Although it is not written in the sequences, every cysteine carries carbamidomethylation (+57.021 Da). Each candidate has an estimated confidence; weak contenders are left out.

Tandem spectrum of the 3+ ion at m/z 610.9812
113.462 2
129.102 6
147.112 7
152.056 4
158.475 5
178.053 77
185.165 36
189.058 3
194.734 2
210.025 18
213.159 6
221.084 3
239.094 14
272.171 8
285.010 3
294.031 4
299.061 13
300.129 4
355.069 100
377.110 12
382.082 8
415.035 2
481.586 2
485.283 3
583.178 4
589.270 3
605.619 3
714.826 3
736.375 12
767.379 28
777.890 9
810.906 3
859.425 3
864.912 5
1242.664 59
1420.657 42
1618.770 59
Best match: LVM(ox)NDPSEKNLNELAK - 90%
Modified residues: oxidation on M3
Chemical formula: C77H131N21O28S
Error: +1.3 ppm
Explained intensity: 35%
Bond coverage: 5 of 15
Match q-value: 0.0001
From protein: ATP-binding protein Uup (uup, P43672)
Position in protein: 107-122
Protein's organism: Escherichia coli
Observed mass: 1829.922 Da
Order not fixed by the main ion series: N4-D5, P6-A15
Fragment matches: 147.112 = y1; 1242.664 = y11; 736.375 = y13(2+); 1618.770 = y14; 859.425 = y15(2+); 213.159 = b2; 589.270 = b5; 129.102 = y1-H2O; 185.165 = a2; 377.110 = internal M(ox)ND

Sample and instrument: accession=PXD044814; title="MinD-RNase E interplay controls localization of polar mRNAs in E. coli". The sample was obtained from Escherichia coli. Recorded for this sample: strain: chi1488 (minicell-producing); material: minicells (cell poles); extract: anti-GFP pull-down of MS2-GFP-bound RNA, on-bead tryptic digest. Cleavage enzyme: trypsin. Instrument for these spectra: Q Exactive Plus. Processing: isotope clusters collapsed and converted to charge 1; other peaks left as measured.